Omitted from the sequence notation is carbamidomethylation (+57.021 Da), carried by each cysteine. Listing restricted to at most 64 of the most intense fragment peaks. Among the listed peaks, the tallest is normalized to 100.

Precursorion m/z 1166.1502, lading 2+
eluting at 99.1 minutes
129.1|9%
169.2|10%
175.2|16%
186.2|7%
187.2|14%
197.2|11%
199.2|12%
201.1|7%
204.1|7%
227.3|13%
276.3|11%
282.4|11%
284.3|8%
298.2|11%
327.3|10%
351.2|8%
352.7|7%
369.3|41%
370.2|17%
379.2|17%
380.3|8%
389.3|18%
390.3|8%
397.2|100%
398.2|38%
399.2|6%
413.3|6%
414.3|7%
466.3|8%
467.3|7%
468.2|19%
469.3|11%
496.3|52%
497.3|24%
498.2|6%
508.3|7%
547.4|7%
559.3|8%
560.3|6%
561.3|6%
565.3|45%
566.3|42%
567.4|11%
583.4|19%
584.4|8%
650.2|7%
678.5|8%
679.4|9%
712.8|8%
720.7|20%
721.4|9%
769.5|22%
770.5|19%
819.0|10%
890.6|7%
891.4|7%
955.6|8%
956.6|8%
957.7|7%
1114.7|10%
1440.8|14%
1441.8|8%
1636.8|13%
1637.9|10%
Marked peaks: [(175.2, "y1"), (276.3, "y2"), (389.3, "y3"), (559.3, "y5"), (769.5, "y7"), (955.6, "y9"), (720.7, "y14++"), (284.3, "b3"), (397.2, "b4"), (496.3, "b5"), (583.4, "b6"), (379.2, "b4-H2O"), (565.3, "b6-H2O"), (678.5, "b7-H2O"), (679.4, "b7-NH3"), (369.3, "a4"), (468.2, "a5"), (398.2, "b4 isotope"), (497.3, "b5 isotope"), (584.4, "b6 isotope")]
Candidates, best first:
#1 (pyro)-QATLVSLPVPTQSAGEPIGILTR	99%
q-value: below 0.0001
Precursor neutral mass: 2330.286 Da
Stretches of unproven order: Q1-T3, L7-V9, P10-A14, G15-E16, P17-I18, G19-I20

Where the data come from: In terms of species, the sample is from Salmonella phage SPN3US. Recorded for this sample: material: cells; medium: M9CA medium with glucose. The protease here was trypsin. The peptides were measured on Orbitrap Fusion Lumos. MS2 resolution: low (0.5 m/z tolerance).